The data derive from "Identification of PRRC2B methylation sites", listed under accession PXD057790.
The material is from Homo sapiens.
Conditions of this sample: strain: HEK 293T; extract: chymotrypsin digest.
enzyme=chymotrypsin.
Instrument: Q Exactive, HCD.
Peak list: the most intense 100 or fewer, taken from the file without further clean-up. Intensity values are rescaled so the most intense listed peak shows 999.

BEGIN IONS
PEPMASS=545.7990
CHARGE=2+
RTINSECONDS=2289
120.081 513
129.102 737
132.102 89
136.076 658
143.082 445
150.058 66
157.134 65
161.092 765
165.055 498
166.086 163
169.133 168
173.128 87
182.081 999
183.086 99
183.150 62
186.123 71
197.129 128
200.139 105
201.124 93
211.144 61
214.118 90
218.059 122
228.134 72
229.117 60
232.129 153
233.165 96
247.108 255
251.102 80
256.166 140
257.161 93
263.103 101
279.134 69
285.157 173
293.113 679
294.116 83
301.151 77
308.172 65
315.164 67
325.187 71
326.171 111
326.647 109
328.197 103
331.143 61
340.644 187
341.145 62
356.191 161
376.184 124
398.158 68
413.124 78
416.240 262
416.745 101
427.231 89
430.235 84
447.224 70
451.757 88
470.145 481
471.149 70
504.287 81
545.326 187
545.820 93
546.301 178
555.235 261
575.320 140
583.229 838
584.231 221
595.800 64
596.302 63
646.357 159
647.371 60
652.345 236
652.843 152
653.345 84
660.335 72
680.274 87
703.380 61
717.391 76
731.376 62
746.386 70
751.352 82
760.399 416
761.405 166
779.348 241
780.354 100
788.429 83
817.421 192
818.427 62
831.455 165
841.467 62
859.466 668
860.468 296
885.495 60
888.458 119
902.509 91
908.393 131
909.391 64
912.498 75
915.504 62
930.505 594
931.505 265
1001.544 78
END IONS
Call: AKDFLAGGVAAA, very high
Share of listed intensity explained: 32%
Backbone bonds with an ion: 9 of 11
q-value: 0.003
Marked peaks: 120.081: F immonium; 143.082: y2-H2O; 161.092: y2; 200.139: b2; 214.118: y3-H2O; 228.134: internal GVA; 232.129: y3; 285.157: internal AGGV; 315.164: b3; 376.184: internal DFL; 430.235: b9++; 447.224: internal DFLA; 575.320: b5; 646.357: b6; 703.380: b7; 760.399: b8; 761.405: b8 iso1; 841.467: b9-H2O; 859.466: b9; 860.468: b9 iso1; 902.509: a10; 912.498: b10-H2O; 930.505: b10; 931.505: b10 iso1; 1001.544: b11